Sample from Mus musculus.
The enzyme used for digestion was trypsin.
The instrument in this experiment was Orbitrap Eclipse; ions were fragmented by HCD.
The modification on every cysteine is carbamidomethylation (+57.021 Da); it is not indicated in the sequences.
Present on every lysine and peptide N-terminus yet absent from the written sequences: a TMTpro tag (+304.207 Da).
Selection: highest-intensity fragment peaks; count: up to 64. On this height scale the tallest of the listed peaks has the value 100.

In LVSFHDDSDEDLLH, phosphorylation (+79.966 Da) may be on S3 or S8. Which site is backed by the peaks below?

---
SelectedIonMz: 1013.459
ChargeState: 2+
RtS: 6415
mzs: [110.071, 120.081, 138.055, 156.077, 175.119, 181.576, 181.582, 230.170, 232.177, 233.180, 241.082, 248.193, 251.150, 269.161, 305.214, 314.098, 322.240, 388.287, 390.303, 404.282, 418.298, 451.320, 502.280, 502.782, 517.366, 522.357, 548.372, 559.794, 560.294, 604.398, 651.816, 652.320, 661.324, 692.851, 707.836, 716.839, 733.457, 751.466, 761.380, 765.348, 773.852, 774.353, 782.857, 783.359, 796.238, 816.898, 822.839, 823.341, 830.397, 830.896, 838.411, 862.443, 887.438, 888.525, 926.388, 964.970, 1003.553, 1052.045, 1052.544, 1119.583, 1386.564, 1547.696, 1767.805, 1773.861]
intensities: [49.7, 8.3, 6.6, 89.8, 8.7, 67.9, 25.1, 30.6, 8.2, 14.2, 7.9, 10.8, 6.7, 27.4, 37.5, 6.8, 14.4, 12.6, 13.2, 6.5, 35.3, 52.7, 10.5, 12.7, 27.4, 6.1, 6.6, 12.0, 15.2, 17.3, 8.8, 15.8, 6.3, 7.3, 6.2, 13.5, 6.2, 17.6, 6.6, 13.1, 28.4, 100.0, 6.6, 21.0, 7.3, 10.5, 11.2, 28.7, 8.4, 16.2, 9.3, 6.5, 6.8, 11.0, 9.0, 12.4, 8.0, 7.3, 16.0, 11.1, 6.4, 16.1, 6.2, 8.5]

b_7++ at 559.794, b_3 at 604.398 and b_4 at 751.466 can be explained by S8 but not by S3. The modified residue is S8: LVSFHDDS(+79.97)DEDLLH.

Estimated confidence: high
Assignments: 156.077 (y_1); 110.071 (imm(H)); 305.214 (cleaved tag); 418.298 (b_1); 773.852 (b_11-H3PO4++); 269.161 (y_2); 517.366 (b_2); 751.466 (b_4); 604.398 (b_3); 830.896 (b_12-H3PO4++ M+1); 560.294 (b_7++ M+1); 390.303 (a_1); 559.794 (b_7++); 822.839 (b_11++); 888.525 (b_5); 651.816 (b_9-H3PO4++); 830.397 (b_12-H3PO4++); 120.081 (imm(F)); 1003.553 (b_6); 251.150 (y_2-H2O); 733.457 (b_4-H2O)